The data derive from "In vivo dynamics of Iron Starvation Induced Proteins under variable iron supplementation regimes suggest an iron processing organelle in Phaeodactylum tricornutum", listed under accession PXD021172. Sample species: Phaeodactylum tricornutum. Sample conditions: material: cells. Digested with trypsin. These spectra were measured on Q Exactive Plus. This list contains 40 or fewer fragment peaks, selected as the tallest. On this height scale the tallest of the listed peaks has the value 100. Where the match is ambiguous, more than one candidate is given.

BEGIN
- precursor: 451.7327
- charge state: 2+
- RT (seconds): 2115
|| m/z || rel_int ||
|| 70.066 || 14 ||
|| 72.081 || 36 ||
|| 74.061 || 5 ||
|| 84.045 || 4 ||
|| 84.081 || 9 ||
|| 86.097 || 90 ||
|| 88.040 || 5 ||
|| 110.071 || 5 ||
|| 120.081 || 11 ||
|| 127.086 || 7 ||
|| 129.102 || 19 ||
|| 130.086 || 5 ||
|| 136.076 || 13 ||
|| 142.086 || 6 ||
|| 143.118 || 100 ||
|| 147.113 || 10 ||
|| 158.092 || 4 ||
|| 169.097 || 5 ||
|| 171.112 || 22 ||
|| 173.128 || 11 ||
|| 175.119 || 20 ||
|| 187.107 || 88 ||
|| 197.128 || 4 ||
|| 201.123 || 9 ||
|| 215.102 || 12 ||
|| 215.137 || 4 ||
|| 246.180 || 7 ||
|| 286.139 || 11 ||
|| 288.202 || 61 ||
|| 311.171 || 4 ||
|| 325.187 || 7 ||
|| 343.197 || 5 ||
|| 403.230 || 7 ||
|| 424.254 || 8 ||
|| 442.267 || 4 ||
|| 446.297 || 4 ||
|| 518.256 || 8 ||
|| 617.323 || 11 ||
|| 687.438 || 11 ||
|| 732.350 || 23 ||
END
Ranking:
1. GLDVDDIR (99%)
Mods: none; Bonds covered: 6 of 7; Protein: RNA helicase (PHATRDRAFT_17862, B7FQS8); Protein positions: 439-446; Organism: Phaeodactylum tricornutum; Measured neutral mass: 901.451 Da
Ions assigned: y1 at 175.12 | y2 at 288.20 | y3 at 403.23 | y4 at 518.26 | y5 at 617.32 | y6 at 732.35 | b2 at 171.11 | b3 at 286.14 | y1-NH3 at 158.09 | a2 at 143.12 | internal DV-CO at 187.11 | internal DV at 215.10 | immonium V at 72.08 | immonium L/I at 86.10 | immonium D at 88.04